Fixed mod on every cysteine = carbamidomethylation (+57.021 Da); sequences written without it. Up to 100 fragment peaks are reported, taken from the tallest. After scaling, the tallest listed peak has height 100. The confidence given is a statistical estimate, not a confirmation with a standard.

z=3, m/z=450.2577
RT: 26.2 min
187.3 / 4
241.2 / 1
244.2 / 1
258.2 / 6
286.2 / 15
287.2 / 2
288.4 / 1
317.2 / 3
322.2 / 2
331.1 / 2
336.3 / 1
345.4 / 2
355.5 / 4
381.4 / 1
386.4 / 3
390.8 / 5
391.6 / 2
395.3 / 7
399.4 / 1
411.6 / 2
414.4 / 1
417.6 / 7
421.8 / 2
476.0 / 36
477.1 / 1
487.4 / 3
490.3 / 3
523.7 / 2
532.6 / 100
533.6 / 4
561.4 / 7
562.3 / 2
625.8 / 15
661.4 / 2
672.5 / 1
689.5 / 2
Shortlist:
#1 VWIGLHRPAGSR: 99%
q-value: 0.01 | Measured neutral mass: 1347.751 Da
Peaks accounted for: a(2) at 258.2, b(2) at 286.2, y(6)(2+) at 322.2, y(7)(2+) at 390.8, y(9)(2+) at 476.0, y(5) at 487.4, y(10)(2+) at 532.6, y(11)(2+) at 625.8

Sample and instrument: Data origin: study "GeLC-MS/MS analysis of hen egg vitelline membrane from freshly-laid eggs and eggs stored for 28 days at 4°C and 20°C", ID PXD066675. Material from Gallus gallus was analysed. Sample conditions: strain: Lohmann Tradition laying hens; material: egg vitelline membrane; time: 28 days storage; treatment: storage at 4 °C. Proteins were subjected to digestion with trypsin. The mass spectrometer used for acquisition was LTQ Orbitrap Velos. The fragment scans are low resolution (about ±0.5 m/z).